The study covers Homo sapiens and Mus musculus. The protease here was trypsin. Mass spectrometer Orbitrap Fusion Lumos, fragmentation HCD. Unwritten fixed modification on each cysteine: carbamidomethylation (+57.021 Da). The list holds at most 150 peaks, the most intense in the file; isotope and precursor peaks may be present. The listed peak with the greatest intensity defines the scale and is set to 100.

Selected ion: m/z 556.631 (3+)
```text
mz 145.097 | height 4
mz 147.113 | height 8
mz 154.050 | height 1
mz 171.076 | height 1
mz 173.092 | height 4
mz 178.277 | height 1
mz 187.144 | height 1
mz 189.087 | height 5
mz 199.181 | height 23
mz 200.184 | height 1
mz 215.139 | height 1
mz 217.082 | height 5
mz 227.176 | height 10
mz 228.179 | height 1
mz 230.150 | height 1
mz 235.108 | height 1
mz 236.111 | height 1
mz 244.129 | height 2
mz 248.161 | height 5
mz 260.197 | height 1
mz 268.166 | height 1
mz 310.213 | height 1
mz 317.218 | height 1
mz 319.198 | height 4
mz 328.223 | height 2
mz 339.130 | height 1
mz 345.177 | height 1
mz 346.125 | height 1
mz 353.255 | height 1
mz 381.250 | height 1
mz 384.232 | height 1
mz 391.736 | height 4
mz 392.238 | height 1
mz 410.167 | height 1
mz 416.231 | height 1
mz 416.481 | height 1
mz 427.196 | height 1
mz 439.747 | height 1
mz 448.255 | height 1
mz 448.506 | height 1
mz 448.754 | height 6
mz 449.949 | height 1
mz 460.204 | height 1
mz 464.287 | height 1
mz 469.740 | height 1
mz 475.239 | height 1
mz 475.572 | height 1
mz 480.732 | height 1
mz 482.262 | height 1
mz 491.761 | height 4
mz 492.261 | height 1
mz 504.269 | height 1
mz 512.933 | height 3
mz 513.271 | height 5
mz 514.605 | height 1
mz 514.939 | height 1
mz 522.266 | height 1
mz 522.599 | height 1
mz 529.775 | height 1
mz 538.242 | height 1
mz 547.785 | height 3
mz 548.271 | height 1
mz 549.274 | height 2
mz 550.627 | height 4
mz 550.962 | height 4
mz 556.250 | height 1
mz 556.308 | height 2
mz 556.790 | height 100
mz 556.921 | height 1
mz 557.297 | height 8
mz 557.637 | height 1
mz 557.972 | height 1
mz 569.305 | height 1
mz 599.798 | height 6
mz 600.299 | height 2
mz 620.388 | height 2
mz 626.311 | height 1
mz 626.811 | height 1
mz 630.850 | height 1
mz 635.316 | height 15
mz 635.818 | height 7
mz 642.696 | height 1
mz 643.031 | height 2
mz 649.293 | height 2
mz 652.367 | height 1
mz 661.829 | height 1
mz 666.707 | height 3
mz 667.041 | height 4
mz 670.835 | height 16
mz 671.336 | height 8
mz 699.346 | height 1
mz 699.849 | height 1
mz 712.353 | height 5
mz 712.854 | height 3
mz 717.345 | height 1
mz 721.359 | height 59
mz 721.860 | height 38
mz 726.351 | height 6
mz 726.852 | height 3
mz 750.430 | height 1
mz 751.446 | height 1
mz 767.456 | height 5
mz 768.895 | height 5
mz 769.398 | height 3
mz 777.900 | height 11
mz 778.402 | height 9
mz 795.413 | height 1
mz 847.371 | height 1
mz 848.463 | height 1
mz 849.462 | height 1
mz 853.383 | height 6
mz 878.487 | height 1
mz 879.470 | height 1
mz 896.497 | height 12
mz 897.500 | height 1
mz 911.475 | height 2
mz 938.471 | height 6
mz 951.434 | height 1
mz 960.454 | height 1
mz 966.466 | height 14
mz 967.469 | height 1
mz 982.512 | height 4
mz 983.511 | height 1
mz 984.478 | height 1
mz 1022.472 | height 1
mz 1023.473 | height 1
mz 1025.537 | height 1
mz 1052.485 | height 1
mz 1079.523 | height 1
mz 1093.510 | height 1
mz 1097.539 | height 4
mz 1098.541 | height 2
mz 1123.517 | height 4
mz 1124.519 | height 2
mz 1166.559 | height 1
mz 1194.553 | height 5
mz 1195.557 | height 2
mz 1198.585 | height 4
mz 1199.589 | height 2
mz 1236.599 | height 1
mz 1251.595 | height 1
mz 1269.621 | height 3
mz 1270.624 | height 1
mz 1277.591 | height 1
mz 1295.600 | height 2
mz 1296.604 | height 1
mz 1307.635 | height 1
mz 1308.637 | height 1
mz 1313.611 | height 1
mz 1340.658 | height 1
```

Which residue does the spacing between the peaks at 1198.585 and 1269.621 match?
For a gap of 71.036, the match is alanine (A), with residue mass 71.037.

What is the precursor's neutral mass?
Computed: 1666.871 Da. Method: (m/z − 1.00728) × 3.

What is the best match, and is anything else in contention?
ILTAATDACRLYATK (99%)

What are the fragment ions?
145.097 int. TA-CO
147.113 y1
173.092 int. TA
187.144 int. LT-CO
189.087 int. TD-CO
199.181 a2
200.184 a2 isotope
215.139 int. LT
217.082 int. TD
227.176 b2
228.179 b2 isotope
230.150 y2-H2O
235.108 int. YA
244.129 int. TAA
248.161 y2
310.213 b3-H2O
319.198 y3
328.223 b3
345.177 int. TAAT
381.250 b4-H2O
482.262 y4
491.761 y8++
492.261 y8++ isotope
549.274 y9++
550.627 prec-H2O+++
550.962 prec-H2O+++ isotope
599.798 y10++
600.299 y10++ isotope
626.311 y11-H2O++
626.811 y11-H2O++ isotope
635.316 y11++
635.818 y11++ isotope
661.829 y12-H2O++
670.835 y12++
671.336 y12++ isotope
712.353 y13-H2O++
712.854 y13-H2O++ isotope
721.359 y13++
721.860 y13++ isotope
751.446 y6
768.895 y14-H2O++
769.398 y14-H2O++ isotope
777.900 y14++
778.402 y14++ isotope
911.475 y7
982.512 y8
983.511 y8 isotope
1079.523 y9-H2O
1097.539 y9
1098.541 y9 isotope
1198.585 y10
1199.589 y10 isotope
1269.621 y11
1270.624 y11 isotope
1340.658 y12

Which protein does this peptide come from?
Rapamycin-insensitive companion of mTOR (RICTOR, Q6R327, Homo sapiens), residues 720 to 734; it is shared, with other genes numbering 1.

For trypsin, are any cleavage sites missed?
The sequence shows 1: after R10.

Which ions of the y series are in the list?
y1, y2, y3, y4, y6, y7, y8, y9, y10, y11, y12, y13 and y14.

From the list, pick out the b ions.
b2 and b3.